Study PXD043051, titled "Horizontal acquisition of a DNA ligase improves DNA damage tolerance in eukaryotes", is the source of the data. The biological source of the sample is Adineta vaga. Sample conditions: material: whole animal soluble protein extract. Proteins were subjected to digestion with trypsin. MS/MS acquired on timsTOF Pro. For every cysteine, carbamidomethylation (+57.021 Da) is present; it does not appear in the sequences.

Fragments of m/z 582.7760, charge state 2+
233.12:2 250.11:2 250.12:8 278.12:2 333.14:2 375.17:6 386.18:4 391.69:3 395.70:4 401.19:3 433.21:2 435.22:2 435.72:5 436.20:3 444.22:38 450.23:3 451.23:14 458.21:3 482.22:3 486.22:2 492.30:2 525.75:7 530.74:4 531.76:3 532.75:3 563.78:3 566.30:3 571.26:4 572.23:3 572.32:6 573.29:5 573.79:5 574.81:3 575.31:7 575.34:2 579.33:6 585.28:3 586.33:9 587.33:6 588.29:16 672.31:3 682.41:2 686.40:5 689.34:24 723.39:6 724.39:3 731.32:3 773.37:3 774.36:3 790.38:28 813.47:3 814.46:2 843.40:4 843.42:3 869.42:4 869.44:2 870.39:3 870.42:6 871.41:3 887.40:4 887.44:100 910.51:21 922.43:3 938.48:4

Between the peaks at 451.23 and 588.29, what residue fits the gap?
The gap equals 137.06 and corresponds to histidine (H), which has a residue mass of 137.06.

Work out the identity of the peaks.
451.23 y3 +FER
588.29 y4 +H
689.34 y5 +T
790.38 y6 +T
395.70 y6^2
887.44 y7 +P
444.22 y7^2
525.75 y8^2 +Y
278.12 b2 +NY
375.17 b3 +P
433.21 y3-H2O
571.26 y4-NH3
672.31 y5-NH3
869.42 y7-H2O
870.42 y7-NH3
435.22 y7-H2O^2
458.21 b4-H2O
250.12 a2
386.18 internal THF

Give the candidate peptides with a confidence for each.
NYPTTHFER
How sure: secure, 99%
Also possible: none

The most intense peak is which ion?
Assignment for m/z 887.44: y7, i.e. the last 7 residues (PTTHFER), charge 1+.

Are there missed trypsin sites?
Count: 0.